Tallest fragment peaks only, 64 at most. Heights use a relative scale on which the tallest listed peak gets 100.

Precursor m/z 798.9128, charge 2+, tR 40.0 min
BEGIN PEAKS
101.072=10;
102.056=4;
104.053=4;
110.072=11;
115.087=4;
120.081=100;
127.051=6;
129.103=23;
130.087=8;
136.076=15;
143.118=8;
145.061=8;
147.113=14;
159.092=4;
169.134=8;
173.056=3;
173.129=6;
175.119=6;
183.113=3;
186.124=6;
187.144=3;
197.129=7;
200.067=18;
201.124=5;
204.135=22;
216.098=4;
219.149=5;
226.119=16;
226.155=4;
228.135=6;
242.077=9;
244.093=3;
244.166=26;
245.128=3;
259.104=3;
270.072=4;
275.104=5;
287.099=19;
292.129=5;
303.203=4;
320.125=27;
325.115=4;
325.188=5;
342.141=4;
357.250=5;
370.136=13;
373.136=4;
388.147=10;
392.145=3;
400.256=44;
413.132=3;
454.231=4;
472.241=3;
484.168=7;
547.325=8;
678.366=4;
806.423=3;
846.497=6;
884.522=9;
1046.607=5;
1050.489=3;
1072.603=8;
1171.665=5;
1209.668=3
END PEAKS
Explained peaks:
mz,ion
147.113,y1 +K
244.166,y2 +P
357.250,y3 +L
846.497,y8
1046.607,y10 +SL
1209.668,y11 +Y
173.056,b1 +(cam)-D
287.099,b2 +N
388.147,b3 +T
129.103,y1-18
130.087,y1-17
226.155,y2-18
270.072,b2-17
370.136,b3-18
145.061,a1
259.104,a2
136.076,imm. Y
Top hit: (cam)-DNTYSLSSTLTLPK
P(correct): 0.75
Lower-ranked matches: D(cam)NTYSLSSTLTLPK 0.10
The fragments leave the site open.

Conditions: Species sampled: Equus caballus. Experimental condition: material: synovial fluid; extract: native (no depletion). The digestion used trypsin. Instrument = Q Exactive.